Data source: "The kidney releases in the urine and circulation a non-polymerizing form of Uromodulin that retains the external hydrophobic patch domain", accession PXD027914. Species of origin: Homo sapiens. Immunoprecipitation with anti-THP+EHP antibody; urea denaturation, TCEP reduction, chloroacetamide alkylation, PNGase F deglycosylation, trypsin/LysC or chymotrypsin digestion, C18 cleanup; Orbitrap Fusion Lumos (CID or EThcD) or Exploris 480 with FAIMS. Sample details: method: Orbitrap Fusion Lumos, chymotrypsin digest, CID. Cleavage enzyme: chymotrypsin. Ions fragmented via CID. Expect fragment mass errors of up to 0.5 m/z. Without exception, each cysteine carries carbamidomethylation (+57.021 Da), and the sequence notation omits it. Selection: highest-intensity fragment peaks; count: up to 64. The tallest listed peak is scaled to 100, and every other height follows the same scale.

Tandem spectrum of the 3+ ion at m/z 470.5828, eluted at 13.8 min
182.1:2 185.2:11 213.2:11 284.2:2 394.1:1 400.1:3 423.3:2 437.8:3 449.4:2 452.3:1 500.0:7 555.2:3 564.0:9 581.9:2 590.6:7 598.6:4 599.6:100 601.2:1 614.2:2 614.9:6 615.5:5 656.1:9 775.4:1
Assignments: y9^2 500.0, y10^2 564.0, y11^2 599.6, y11^3 400.1, y12^2 656.1, y12^3 437.8, b2 213.2, a2 185.2
Peptide call: VLAQTCGTRPGLH (99%)
Modifications: only the fixed ones
Error: +1.5 ppm
Cleavages seen: 4 of 12
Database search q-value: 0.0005
From protein: IgGFc-binding protein (FCGBP, Q9Y6R7)
Taxon: Homo sapiens
Neutral mass: 1408.727 Da
Peptide ends: one end was not made by the enzyme
Residues the ladder does not order: T5-H13